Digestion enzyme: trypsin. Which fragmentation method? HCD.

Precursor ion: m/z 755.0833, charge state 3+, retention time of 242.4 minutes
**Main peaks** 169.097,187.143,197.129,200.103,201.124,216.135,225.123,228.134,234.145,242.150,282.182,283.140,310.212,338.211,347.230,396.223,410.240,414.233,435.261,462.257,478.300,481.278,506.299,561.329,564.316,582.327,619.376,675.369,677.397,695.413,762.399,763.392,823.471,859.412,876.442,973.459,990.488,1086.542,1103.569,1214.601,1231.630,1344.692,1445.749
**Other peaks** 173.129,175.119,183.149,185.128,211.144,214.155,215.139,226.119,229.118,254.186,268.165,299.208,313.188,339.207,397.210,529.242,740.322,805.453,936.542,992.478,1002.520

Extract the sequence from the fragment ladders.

Neutral precursor mass: 2262.228 Da, from m/z 755.0833 at charge 3+.

y series, reading in from the C-terminus, initial value water plus a proton (19.018):
y2 234.145: +215.127 = a gap that fits K + S (order open)
y3 347.230: +113.085 = L/I
y4 462.257: +115.027 = D
y5 561.329: +99.072 = V
y6 675.369: +114.040 = N
y7 762.399: +87.030 = S
y8 876.442: +114.043 = N
y9 990.488: +114.046 = N
y10 1103.569: +113.081 = L/I
y11 1231.630: +128.061 = Q
y13 1445.749: +214.119 = a gap that fits L/I + T (order open)
Final y -> MH+: 817.49 = a gap, left open

Here is the b series, read from the N-terminus and starting from a proton (1.007):
b 225.123: +224.116 = a gap, left open
b 338.211: +113.088 = L/I
b 435.261: +97.050 = P
b 506.299: +71.038 = A
b 619.376: +113.077 = L/I

Across the two ladders, b 619.376 to the complement of y 1445.749: 199.12 = a gap that fits A + K (order open)

The steps fix [224.116 Da]LPAL[199.12 Da][214.119 Da]QLNNSNVDL[215.127 Da], where a mass stands for residues that they leave open. Mass does not tell L from I, so L stands for either.

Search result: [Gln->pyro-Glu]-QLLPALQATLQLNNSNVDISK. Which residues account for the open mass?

- [Gln->pyro-Glu]-QL: calculated 224.116, observed 224.116
- QA: calculated 199.096, observed 199.12
- TL: calculated 214.132, observed 214.119
- SK: calculated 215.127, observed 215.127
Whole peptide: calculated 2262.222 Da, measured 2262.228.

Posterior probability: 99%
Annotation: 234.15 = y2; 990.49 = y9; 169.10 = internal-PA; 410.24 = internal-PALQ; 1103.57 = y10; 462.26 = y4; 762.40 = y7; 876.44 = y8; 242.15 = internal-LQ; 435.26 = b4; 506.30 = b5; 282.18 = internal-LPA; 582.33 = internal-PALQAT; 481.28 = internal-PALQA; 675.37 = y6; 347.23 = y3; 197.13 = a2; 1214.60 = y11-NH3; 201.12 = internal-IS; 973.46 = y9-NH3; 225.12 = b2; 1231.63 = y11; 228.13 = internal-LN; 338.21 = b3; 561.33 = y5; 200.10 = internal-QA; 859.41 = y8-NH3; 1086.54 = y10-NH3; 478.30 = a5; 216.14 = y2-H2O; 187.14 = internal-TL-CO; 310.21 = a3; 414.23 = internal-LQAT; 1445.75 = y13; 619.38 = b6; 183.15 = internal-LP-CO; 173.13 = internal-IS-CO; 211.14 = internal-LP; 185.13 = internal-AL; 229.12 = internal-DI; 313.19 = internal-ALQ; 215.14 = internal-TL; 214.16 = internal-LQ-CO